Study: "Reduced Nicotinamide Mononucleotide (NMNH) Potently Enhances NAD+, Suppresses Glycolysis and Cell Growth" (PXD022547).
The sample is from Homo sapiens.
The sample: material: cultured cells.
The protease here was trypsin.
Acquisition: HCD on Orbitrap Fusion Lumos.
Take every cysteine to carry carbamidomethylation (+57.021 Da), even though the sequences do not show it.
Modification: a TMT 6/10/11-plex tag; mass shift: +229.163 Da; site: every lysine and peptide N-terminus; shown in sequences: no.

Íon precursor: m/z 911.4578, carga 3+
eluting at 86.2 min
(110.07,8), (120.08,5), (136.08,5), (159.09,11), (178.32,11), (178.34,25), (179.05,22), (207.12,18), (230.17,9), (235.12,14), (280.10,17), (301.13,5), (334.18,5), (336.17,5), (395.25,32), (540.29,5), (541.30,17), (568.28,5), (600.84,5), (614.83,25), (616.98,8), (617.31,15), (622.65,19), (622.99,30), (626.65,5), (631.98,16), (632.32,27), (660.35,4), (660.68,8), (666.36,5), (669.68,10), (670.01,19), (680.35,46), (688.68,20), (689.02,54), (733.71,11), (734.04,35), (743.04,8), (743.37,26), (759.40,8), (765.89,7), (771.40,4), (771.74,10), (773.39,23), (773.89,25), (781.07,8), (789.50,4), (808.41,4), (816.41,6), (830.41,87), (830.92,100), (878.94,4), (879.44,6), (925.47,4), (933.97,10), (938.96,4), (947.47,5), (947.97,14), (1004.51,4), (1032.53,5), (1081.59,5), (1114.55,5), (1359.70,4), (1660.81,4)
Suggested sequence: SKDYEFMWNPHLGYILTC
Assignment confidence: 0.99
Formula: C121[13C]8H188N26[15N]2O33S2
Calculated monoisotopic mass: 2731.3544 Da
Intensity explained: 49%
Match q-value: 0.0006
Neutral mass: 2731.352 Da
Interpreted peaks: 830.92 (b9++ iso1), 830.41 (b9++), 680.35 (b7++), 395.25 (b3++), 614.83 (b6++), 773.89 (b8++ iso1), 773.39 (b8++), 179.05 (y1), 280.10 (y2), 541.30 (b5++), 159.09 (immonium W), 230.17 (intact tag), 110.07 (immonium H), 879.44 (b10++ iso1), 1032.53 (b13++), 136.08 (immonium Y), 568.28 (int(PHLGY)), 1081.59 (b5), 947.47 (b11++), 120.08 (immonium F), 334.18 (int(LGY)), 878.94 (b10++), 1359.70 (b7), 938.96 (b11-NH3++)